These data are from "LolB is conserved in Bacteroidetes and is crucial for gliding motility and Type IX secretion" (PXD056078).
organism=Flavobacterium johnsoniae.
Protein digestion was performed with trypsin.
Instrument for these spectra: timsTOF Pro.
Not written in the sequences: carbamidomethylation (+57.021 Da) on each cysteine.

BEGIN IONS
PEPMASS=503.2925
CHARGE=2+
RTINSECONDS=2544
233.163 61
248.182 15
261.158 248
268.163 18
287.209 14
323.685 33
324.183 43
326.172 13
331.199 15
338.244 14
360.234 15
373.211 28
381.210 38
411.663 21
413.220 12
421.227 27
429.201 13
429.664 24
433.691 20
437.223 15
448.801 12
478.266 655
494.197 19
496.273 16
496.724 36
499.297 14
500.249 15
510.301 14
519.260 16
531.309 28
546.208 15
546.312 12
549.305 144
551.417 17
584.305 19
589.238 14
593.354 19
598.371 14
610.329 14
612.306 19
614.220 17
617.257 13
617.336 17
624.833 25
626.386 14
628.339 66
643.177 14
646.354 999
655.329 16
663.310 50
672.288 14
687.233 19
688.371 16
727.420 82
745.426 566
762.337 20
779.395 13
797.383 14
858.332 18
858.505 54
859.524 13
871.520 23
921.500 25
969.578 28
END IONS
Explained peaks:
ion	m/z
y3 +FSK	381.210
y4 +P	478.266
y5 +A	549.305
y6 +P	646.354
y6²⁺	323.685
y7 +V	745.426
y7²⁺	373.211
y8 +I	858.505
b2 +FI	261.158
b3 +V	360.234
y6-H2O	628.339
y7-H2O	727.420
b5-H2O	510.301
a2	233.163
internal VPA	268.163
internal PAPF	413.220
internal PAPFS	500.249
Proposed sequence: FIVPAPFSK [0.99]
PTMs: none
Monoisotopic mass: 1004.5695 Da
Precursor error: +0.9 ppm
Explained intensity: 77%
Bond coverage: 6 of 8